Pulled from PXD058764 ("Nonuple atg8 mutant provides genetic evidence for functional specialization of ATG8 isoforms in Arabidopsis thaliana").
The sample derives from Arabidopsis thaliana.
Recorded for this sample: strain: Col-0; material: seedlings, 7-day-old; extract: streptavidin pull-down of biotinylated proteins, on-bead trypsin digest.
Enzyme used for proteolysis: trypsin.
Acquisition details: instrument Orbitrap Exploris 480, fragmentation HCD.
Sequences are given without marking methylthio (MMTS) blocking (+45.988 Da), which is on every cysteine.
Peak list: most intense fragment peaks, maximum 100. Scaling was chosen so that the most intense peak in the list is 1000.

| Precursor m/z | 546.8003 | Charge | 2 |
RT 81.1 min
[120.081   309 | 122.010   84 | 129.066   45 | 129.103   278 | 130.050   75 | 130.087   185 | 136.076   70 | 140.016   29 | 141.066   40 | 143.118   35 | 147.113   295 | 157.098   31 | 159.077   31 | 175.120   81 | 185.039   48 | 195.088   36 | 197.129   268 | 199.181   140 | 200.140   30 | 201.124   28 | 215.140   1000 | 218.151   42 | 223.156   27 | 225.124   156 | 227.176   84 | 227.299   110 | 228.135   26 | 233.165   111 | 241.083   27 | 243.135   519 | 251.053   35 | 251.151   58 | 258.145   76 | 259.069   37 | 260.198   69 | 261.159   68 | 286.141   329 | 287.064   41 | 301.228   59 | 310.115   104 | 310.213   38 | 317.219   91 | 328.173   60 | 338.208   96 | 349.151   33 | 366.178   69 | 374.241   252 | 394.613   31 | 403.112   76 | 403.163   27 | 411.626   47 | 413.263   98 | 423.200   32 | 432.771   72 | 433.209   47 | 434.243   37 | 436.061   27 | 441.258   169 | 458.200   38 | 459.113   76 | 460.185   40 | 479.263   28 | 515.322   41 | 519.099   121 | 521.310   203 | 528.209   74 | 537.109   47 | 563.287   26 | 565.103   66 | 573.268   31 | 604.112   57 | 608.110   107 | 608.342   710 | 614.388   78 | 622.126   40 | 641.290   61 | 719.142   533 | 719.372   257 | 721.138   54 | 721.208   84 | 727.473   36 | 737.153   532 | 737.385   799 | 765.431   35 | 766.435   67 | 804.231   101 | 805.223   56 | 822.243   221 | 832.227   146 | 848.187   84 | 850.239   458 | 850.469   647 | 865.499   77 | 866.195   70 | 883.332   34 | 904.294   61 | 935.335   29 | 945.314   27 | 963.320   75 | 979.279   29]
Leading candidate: ELLESFGGLK, secure
Calculated mass: 1091.5863 Da
Precursor error: -0.2 ppm
Matched intensity: 47%
Cleavages seen: 8 of 9
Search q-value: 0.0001
Precursor neutral mass: 1091.586 Da
Order taken from the database: E1-L2
Labelled peaks:
imm(F): 120.081
y1-H2O: 129.103
y1-NH3: 130.087
y1: 147.113
int. LL-CO: 199.181
a2: 215.140
b2-H2O: 225.124
int. LL: 227.176
int. GGL: 228.135
b2: 243.135
y2: 260.198
y5^2: 261.159
y3: 317.219
b3-H2O: 338.208
int. SFGG: 349.151
y4: 374.241
y5: 521.310
y6: 608.342
y7: 737.385
y8: 850.469